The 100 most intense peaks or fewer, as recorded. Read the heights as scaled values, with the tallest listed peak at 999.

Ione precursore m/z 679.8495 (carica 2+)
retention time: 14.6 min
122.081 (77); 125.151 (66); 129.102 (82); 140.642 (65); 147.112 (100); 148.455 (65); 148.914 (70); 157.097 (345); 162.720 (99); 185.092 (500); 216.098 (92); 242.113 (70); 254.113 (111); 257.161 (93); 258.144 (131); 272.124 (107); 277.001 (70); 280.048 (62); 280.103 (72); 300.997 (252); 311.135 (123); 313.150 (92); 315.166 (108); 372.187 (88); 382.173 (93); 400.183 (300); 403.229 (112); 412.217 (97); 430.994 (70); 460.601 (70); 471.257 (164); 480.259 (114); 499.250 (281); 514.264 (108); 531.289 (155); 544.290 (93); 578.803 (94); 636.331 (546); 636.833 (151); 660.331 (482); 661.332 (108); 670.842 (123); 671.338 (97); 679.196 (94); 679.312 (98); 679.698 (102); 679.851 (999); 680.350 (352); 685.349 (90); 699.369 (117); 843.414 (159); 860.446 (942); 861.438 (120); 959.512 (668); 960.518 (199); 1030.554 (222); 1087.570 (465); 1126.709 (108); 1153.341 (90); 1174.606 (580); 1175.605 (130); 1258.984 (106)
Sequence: SPSGAVK(+72.02)EQQQK
Estimated confidence: probable
Chemical formula: C56H95N17O22
Mass error: +0.5 ppm
Intensity explained: 84%
Bond coverage: 10 of 11
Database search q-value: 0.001
Protein: Vitellogenin-1 (LOC113202497, A0A6J1RUH2)
Location: 1866-1877
Measured neutral mass: 1357.684 Da
Specificity: one end was not made by the enzyme
Residues the ladder does not order: none
Peak assignments:
679.85	p^2
860.45	y6
959.51	y7
1174.61	y10
636.33	y11^2
185.09	b2
660.33	y5
1087.57	y9
680.35	p^2+i
157.10	a2
400.18	b5
499.25	b6
1030.55	y8
960.52	y7+i
471.26	y7-H2O^2
843.41	y6-NH3
531.29	y4
636.83	y11^2+i
258.14	y2-NH3
1175.61	y10+i
311.14	b4-H2O
670.84	p-H2O^2
699.37	b7
480.26	y7^2
403.23	y3
254.11	b3-H2O
514.26	y4-NH3
661.33	y5+i
315.17	SGAV internal
272.12	b3
147.11	y1
671.34	p-H2O^2+i
412.22	PSGAV internal
578.80	y10-H2O^2
257.16	y2-H2O
382.17	b5-H2O
544.29	y9^2
313.15	PSGA internal
216.10	SGA internal
372.19	a5
129.10	y1-H2O
242.11	PSG internal

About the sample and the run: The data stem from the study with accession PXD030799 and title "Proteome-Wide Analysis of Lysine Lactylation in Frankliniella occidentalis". The origin of the sample is Frankliniella sp. BIOUG14947-G11. Experimental condition: material: whole insect; extract: anti-lactyllysine immunoaffinity enrichment. Proteins were digested with trypsin. These are HCD spectra acquired on Q Exactive HF.